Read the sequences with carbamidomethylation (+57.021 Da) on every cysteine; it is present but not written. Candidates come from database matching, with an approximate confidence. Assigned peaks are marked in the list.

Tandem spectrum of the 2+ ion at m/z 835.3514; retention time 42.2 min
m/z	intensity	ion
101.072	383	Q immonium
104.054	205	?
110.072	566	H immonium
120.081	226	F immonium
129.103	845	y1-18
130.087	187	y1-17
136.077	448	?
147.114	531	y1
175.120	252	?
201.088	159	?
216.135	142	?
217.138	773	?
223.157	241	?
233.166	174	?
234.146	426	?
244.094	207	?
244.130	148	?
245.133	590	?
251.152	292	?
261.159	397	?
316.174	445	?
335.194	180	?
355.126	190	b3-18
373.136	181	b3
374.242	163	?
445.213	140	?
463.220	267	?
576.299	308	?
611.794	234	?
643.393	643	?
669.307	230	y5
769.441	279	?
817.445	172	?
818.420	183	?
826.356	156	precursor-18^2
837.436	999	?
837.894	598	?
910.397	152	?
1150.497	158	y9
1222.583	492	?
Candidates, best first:
* EDQFNETHSFCQK (0.90)
Intensity explained: 27%
Protein match: UBX domain-containing protein (CAALFM_C406740CA, Q5A0W1)
Residues: 247-259
Residues whose order the peaks leave open: E1-Q3, N5-H8, S9-Q12

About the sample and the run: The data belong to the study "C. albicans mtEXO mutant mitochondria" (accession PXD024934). The material is from Candida albicans. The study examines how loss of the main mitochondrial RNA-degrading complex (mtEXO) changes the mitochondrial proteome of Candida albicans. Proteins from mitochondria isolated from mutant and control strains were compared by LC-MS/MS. Sample conditions: material: isolated mitochondria; extract: FASP trypsin digest. The peptides result from digestion with trypsin. Instrument and fragmentation method: LTQ Orbitrap Elite, HCD.